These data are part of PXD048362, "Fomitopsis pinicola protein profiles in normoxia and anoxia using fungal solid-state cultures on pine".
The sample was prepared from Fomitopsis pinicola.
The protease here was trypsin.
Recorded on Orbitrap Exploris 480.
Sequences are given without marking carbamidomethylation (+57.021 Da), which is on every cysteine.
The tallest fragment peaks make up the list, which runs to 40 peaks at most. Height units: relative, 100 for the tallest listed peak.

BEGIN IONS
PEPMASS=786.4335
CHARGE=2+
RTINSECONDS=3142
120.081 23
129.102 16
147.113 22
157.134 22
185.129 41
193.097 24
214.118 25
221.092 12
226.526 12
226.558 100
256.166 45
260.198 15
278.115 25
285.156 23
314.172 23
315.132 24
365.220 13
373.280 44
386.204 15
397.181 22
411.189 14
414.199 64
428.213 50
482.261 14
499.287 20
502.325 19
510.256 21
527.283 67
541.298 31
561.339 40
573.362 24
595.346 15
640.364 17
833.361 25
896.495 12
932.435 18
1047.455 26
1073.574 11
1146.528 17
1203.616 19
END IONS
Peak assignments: y1 (147.113) | y3 (365.220) | y5 (561.339) | y11 (1203.616) | b2 (185.129) | b3 (256.166) | y1-H2O (129.102) | a2 (157.134) | imm. F (120.081)
First choice: ALAITNNNAQPVAFK, 0.90
PTMs: none
Mass error: +3.6 ppm
Bonds covered: 6 of 14
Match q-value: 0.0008
Precursor neutral mass: 1570.852 Da
Stretches of unproven order: A1-L2, T5-Q10, P11-V12, A13-F14
Probably co-isolated: GYGFVDVGDEEQQK (2+), giving b2 (221.092) | b3 (278.115) | y7 (833.361) | y8 (932.435) | y9 (1047.455) | y10 (1146.528)